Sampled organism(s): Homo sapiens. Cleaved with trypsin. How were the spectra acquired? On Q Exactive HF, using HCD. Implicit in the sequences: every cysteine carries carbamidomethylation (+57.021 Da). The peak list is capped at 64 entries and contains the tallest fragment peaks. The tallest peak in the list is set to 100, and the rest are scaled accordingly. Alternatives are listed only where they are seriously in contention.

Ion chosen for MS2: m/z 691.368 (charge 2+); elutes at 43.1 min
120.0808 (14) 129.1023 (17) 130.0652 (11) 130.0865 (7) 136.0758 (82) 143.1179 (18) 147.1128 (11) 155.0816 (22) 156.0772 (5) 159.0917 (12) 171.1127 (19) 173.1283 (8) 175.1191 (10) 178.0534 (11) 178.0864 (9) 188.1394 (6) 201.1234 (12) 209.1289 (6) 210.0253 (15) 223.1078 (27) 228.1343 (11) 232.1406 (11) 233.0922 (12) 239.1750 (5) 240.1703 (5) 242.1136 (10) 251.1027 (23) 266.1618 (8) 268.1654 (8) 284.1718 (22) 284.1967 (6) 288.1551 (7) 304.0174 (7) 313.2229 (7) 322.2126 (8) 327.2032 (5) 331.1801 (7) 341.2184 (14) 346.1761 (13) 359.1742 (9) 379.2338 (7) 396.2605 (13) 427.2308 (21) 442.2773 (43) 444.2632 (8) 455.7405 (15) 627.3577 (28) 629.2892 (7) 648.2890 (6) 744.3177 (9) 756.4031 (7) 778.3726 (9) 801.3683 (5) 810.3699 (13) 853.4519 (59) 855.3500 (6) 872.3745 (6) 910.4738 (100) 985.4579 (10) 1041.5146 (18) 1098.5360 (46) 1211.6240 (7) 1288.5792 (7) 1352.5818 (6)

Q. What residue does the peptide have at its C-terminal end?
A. That is arginine (R).

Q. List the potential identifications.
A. GLLGMGPEGQPLGR
Assignment confidence: very high
Close rivals: -

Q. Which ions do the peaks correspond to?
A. 175.1191 y1 | 232.1406 y2 | 442.2773 y4 | 627.3577 y6 | 756.4031 y7 | 853.4519 y8 | 427.2308 y8(2+) | 910.4738 y9 | 455.7405 y9(2+) | 1041.5146 y10 | 1098.5360 y11 | 1211.6240 y12 | 171.1127 b2 | 284.1967 b3 | 341.2184 b4 | 143.1179 a2 | 313.2229 a4 | 155.0816 internal GP | 268.1654 internal PLG | 359.1742 internal LGMG

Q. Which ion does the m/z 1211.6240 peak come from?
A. What appears at m/z 1211.6240 is y12, namely the last 12 residues (LGMGPEGQPLGR), charge 1+.